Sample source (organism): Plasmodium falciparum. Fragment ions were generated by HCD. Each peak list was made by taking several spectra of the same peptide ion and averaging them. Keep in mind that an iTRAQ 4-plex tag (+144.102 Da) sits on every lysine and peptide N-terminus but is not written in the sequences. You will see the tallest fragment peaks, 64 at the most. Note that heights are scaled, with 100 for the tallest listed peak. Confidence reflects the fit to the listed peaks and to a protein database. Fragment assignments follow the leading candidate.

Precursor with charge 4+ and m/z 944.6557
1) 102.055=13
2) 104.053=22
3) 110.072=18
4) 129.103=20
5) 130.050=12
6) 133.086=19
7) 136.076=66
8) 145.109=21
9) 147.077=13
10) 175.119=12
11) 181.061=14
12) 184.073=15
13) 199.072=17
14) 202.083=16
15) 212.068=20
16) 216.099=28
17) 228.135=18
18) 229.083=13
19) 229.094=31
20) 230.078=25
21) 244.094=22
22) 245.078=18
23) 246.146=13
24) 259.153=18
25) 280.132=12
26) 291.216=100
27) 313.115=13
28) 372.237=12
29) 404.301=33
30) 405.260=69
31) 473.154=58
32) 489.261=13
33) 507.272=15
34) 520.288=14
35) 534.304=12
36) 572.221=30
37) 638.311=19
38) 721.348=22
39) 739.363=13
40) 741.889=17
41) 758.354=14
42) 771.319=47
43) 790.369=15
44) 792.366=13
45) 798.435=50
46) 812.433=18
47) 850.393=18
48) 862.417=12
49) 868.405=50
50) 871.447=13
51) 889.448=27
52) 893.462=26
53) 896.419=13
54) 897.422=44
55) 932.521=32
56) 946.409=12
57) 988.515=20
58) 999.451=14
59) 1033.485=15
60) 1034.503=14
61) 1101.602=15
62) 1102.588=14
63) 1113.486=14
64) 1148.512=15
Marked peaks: 291.22 y1, 405.26 y2, 520.29 y3, 862.42 y6, 1033.49 y8, 259.15 b1, 507.27 b3, 638.31 b4, 739.36 b5, 868.41 b6, 999.45 b7, 1113.49 b8, 489.26 b3-H2O, 721.35 b5-H2O, 850.39 b6-H2O, 102.06 Imm-E, 104.05 Imm-M, 136.08 Imm-Y, 145.11 intact tag, 1034.50 y8 M+1
Proposed peptide: NFTMTEMNTNNSNTNFMYNNTNGNNNNDNK 0.90
Share of listed intensity explained: 37%; Residues whose order the peaks leave open: F2-T3, T9-N22, G23-N24